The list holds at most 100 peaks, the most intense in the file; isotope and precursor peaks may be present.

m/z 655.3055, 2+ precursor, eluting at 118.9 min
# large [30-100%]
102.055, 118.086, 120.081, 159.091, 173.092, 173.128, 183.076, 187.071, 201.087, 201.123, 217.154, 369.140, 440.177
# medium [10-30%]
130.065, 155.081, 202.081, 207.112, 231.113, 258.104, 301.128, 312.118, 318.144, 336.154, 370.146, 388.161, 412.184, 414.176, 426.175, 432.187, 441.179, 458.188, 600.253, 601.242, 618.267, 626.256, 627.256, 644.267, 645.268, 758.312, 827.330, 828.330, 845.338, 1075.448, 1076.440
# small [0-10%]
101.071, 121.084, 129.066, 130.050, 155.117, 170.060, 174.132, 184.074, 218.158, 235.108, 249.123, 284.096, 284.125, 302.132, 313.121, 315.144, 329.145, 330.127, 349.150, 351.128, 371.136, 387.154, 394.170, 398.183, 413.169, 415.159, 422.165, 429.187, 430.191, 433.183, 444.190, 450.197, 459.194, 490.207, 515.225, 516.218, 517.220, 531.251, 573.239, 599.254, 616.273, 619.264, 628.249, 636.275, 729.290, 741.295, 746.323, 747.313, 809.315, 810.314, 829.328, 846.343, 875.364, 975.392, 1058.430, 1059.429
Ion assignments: {"118.09": "y1 +V", "217.15": "y2 +V", "201.09": "b2 +EA", "330.13": "b3 +E", "387.15": "b4 +G", "458.19": "b5 +A", "644.27": "b6 +W", "758.31": "b7 +N", "845.34": "b8 +S", "183.08": "b2-H2O", "312.12": "b3-H2O", "369.14": "b4-H2O", "440.18": "b5-H2O", "626.26": "b6-H2O", "827.33": "b8-H2O", "975.39": "b9-NH3", "1075.45": "b10-H2O", "102.06": "a1", "173.09": "a2", "430.19": "a5", "616.27": "a6", "101.07": "internal-GA-CO", "129.07": "internal-GA", "173.13": "internal-TV-CO", "187.07": "internal-EG", "201.12": "internal-TV", "202.08": "internal-NS", "207.11": "internal-SF-CO", "231.11": "internal-FT-H2O", "235.11": "internal-SF", "249.12": "internal-FT", "301.13": "internal-WN", "315.14": "internal-GAW", "318.14": "internal-SFT-H2O", "329.15": "internal-AEGA", "336.15": "internal-SFT", "349.15": "internal-NSF", "388.16": "internal-WNS", "429.19": "internal-GAWN", "444.19": "internal-EGAW", "450.20": "internal-NSFT", "459.19": "internal-AWNS", "120.08": "immonium F", "159.09": "immonium W", "121.08": "immonium F M+1", "174.13": "internal-TV-CO M+1", "218.16": "y2 M+1", "302.13": "internal-WN M+1", "313.12": "b3-H2O M+1", "370.15": "b4-H2O M+1", "441.18": "b5-H2O M+1", "627.26": "b6-H2O M+1", "645.27": "b6 M+1", "828.33": "b8-H2O M+1", "829.33": "b8-H2O M+2", "846.34": "b8 M+1"}
Sequence: EAEGAWNSFTVV
Certainty: 0.99
Mods: none | Mass error: -1.7 ppm | Cleavages seen: 9 of 11 | Source protein: PsbP C-terminal domain-containing protein (D9Q98_003781, A0A9D4YXG9) | Location: 238-249 | Organism: Chlorella vulgaris | Residues the ladder does not order: E1-A2, F9-T10

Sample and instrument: Origin (species): Chlorella vulgaris. Conditions of this sample: material: whole cells; treatment: spark discharge; extract: pellet; time: directly processed. Protease used: trypsin. Mass spectrometer: Q Exactive. Fragmentation method: HCD.